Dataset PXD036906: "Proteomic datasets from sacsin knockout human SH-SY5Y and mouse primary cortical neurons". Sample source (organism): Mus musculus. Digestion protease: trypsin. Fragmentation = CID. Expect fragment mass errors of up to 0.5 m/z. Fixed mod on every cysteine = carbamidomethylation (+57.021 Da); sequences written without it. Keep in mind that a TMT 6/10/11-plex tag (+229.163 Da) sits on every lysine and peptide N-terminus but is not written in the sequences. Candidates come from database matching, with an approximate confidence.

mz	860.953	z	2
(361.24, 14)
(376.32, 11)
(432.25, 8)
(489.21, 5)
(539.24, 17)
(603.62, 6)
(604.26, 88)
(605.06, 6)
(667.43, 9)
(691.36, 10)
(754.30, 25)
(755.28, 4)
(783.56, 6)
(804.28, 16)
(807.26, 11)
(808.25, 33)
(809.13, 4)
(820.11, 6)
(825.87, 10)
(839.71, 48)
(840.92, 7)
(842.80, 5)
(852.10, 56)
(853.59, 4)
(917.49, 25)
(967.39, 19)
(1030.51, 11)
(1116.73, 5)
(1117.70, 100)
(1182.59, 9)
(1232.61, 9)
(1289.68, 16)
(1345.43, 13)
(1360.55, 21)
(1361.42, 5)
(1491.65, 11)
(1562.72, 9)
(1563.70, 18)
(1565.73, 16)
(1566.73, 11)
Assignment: MAGDSLYSQYK
Certainty: 0.99
Explained intensity: 69%; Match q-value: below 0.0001; Order not fixed by the main ion series: none
Assigned peaks:
* 361.24 = b(1)
* 376.32 = y(1)
* 432.25 = b(2)
* 489.21 = b(3)
* 539.24 = y(2)
* 604.26 = b(4)
* 667.43 = y(3)
* 691.36 = b(5)
* 754.30 = y(4)
* 755.28 = y(4) iso1
* 804.28 = b(6)
* 852.10 = precursor-H2O(2+)
* 917.49 = y(5)
* 967.39 = b(7)
* 1030.51 = y(6)
* 1117.70 = y(7)
* 1182.59 = b(9)
* 1232.61 = y(8)
* 1289.68 = y(9)
* 1345.43 = b(10)
* 1360.55 = y(10)
* 1361.42 = y(10) iso1